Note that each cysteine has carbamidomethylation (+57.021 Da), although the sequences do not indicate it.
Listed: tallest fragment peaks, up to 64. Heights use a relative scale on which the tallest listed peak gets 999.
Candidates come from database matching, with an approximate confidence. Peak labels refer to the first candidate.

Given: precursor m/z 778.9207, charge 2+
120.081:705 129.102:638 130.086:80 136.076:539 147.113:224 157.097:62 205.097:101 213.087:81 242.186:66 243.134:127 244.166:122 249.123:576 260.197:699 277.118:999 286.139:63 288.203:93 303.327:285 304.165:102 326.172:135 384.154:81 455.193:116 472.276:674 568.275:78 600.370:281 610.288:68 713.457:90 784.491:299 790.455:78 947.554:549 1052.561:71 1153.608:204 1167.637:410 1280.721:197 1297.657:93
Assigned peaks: y1 +K at 147.11 | y2 +I at 260.20 | y4 +PD at 472.28 | y5 +K at 600.37 | y6 +L at 713.46 | y7 +A at 784.49 | y8 +Y at 947.55 | y10 +GY at 1167.64 | y11 +L at 1280.72 | b2 +FE at 277.12 | b5 +LGY at 610.29 | b11 at 1297.66 | y1-H2O at 129.10 | y1-NH3 at 130.09 | y2-H2O at 242.19 | a2 at 249.12 | internal PD at 213.09 | internal EL at 243.13 | internal PDI at 326.17 | internal GYY at 384.15 | internal GYYA at 455.19 | F immonium at 120.08 | Y immonium at 136.08
Suggested sequence: FELGYYALKPDIK [confident]
PTMs: none
Molecular formula: C76H113N15O20
Calculated monoisotopic mass: 1555.8286 Da
Matched intensity: 86%
Bond coverage: 9 of 12
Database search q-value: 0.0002
Protein match: Argininosuccinate synthase (argG, B9LA09)
Observed mass: 1555.827 Da

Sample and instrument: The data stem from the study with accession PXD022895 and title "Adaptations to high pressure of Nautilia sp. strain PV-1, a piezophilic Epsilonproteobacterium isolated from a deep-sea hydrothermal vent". Sample species: Nautilia sp. PV-1. Proteins were digested with trypsin. Measurements were performed with Q Exactive HF as the instrument.